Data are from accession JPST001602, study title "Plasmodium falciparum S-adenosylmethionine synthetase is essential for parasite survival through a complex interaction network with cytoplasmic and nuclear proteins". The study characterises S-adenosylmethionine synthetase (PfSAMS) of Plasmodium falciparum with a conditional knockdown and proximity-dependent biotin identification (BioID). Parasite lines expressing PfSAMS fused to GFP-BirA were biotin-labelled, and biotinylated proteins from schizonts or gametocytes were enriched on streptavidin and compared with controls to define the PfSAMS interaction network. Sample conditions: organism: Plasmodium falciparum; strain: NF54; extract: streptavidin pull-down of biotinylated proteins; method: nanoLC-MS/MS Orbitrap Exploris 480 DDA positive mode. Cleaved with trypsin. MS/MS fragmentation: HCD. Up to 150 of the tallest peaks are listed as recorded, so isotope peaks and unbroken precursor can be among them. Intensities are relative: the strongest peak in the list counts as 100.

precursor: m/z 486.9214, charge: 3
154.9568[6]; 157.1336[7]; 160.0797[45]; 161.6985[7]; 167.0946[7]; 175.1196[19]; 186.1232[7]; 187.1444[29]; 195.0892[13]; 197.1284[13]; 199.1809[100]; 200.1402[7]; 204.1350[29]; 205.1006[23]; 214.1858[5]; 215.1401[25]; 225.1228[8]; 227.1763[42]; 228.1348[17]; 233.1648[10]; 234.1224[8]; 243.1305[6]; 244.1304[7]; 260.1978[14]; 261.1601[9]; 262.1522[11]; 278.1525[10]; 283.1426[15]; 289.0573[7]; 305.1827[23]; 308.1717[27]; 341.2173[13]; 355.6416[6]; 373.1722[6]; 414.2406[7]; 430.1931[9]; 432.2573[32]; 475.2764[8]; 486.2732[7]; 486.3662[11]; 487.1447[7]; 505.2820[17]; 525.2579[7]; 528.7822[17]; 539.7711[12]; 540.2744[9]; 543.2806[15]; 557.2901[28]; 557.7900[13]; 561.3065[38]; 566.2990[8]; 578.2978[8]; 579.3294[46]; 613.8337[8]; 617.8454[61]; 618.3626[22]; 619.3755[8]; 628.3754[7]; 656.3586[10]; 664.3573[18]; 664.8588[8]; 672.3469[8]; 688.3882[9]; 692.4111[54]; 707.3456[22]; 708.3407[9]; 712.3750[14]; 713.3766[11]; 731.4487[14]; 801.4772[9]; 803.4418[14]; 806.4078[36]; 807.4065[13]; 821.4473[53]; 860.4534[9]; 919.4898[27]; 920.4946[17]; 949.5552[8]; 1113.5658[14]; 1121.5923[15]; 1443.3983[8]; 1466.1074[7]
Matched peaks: y2-H2O at 186.1232, y2 at 204.1350, a2 at 205.1006, y3 at 305.1827, y9 2+ at 528.7822, y10 2+ at 557.2901, y10 2+ 13C at 557.7900, y5 at 578.2978, y11 2+ at 613.8337, y12 2+ at 664.3573, y12 2+ 13C at 664.8588, y6 at 707.3456, y7 at 806.4078, y7 13C at 807.4065, y8 at 919.4898, y8 13C at 920.4946, y10 at 1113.5658
Candidate: MTIGHLVEC(+57.02)LTGK [99%]
Matched intensity: 22% | Bond coverage: 10 of 12 | Observed mass: 1457.742 Da
Another precursor seems to contribute: LIIGDKEIFGISR (3+), giving y1 at 175.1196, b2 at 227.1763, y2 at 262.1522, y4 at 432.2573, y5 at 579.3294, y6 at 692.4111, y8 at 949.5552, y10 at 1121.5923